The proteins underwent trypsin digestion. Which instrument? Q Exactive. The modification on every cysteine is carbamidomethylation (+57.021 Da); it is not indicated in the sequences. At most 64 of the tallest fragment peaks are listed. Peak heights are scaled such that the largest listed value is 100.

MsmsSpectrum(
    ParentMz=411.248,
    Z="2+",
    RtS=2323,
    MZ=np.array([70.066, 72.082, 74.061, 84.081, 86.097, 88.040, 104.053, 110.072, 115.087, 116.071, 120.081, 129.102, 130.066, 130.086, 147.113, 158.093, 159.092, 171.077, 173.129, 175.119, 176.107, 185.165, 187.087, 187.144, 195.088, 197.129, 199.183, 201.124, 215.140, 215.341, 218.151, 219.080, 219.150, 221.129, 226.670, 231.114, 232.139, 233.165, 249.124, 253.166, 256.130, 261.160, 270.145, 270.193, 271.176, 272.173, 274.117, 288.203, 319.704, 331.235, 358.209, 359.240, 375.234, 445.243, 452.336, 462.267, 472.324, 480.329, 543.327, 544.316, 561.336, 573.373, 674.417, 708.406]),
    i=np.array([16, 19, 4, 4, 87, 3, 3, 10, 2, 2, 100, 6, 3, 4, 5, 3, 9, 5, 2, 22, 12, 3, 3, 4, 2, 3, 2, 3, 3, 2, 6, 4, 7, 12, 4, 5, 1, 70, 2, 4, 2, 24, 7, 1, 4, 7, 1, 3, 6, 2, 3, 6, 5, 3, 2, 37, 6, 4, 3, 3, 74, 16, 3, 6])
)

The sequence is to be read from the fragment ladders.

In neutral form, the 2+ precursor at m/z 411.248 has a mass of 820.481 Da.

We read the y series from the C-terminus, starting from water plus a proton (19.018):
y1 175.119: +156.101 = R
y2 288.203: +113.084 = L/I
y3 375.234: +87.031 = S
y4 462.267: +87.033 = S
y5 561.336: +99.069 = V
y6 708.406: +147.070 = F
Going from the last y ion to the whole peptide (MH+): 113.08 = L/I

Peptide matched to the spectrum: LFVSSLR, computed mass 820.481 Da. The masses do not tell L from I, so that choice is not read from the ladders.

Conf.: confident
Ion assignments: 72.082: imm(V), 86.097: imm(L/I), 120.081: imm(F), 158.093: y1-NH3, 173.129: int SL-CO, 175.119: y1, 201.124: int SL, 233.165: a2, 261.160: b2, 270.193: y2-H2O, 271.176: y2-NH3, 288.203: y2, 358.209: y3-NH3, 375.234: y3, 445.243: y4-NH3, 462.267: y4, 543.327: y5-H2O, 561.336: y5, 708.406: y6